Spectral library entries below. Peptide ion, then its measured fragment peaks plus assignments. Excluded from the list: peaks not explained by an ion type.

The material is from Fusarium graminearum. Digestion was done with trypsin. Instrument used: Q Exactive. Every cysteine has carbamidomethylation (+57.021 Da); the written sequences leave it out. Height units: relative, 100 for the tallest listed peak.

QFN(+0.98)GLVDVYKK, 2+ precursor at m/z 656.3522
101.072; 12.8 a1
120.081; 37.0 imm F
129.103; 100.0 y1-H2O
130.087; 20.8 y1-NH3
136.076; 22.3 imm Y
143.118; 8.5 int(GL-CO)
145.061; 15.5 int(N(+0.98)G-CO)
147.113; 33.3 y1
171.113; 5.5 int(GL)
173.056; 3.8 int(N(+0.98)G)
215.103; 6.4 int(VD)
248.140; 60.7 a2
257.198; 9.8 y2-H2O
258.124; 20.2 b2-H2O
259.108; 25.3 b2-NH3
275.208; 41.6 y2
276.135; 16.1 b2
286.141; 13.5 int(N(+0.98)GL)
292.166; 35.1 int(YK)
314.172; 8.9 int(VDV)
328.189; 6.2 int(LVD)
373.152; 32.9 b3-H2O
378.169; 6.0 int(DVY)
385.210; 8.5 int(N(+0.98)GLV)
431.157; 54.7 b4-NH3
432.764; 4.3 y7^2
438.273; 33.1 y3
461.277; 15.5 y8^2
477.236; 4.5 int(VDVY)
509.783; 3.8 y9-H2O^2
518.788; 15.2 y9^2
537.341; 28.8 y4
543.260; 6.1 b5-H2O
544.243; 18.4 b5-NH3
583.302; 3.7 b10^2
642.324; 5.1 b6-H2O
643.316; 6.2 b6-NH3
647.348; 47.2 p-H2O^2
652.369; 55.0 y5
751.438; 52.2 y6
757.354; 34.1 b7-H2O
856.422; 17.7 b8-H2O
864.519; 14.3 y7
921.542; 30.8 y8
1018.552; 5.6 y9-H2O
1019.488; 14.1 b9-H2O
1036.570; 64.8 y9
1147.578; 5.0 b10-H2O
1183.644; 6.2 y10
Conf.: high, 99%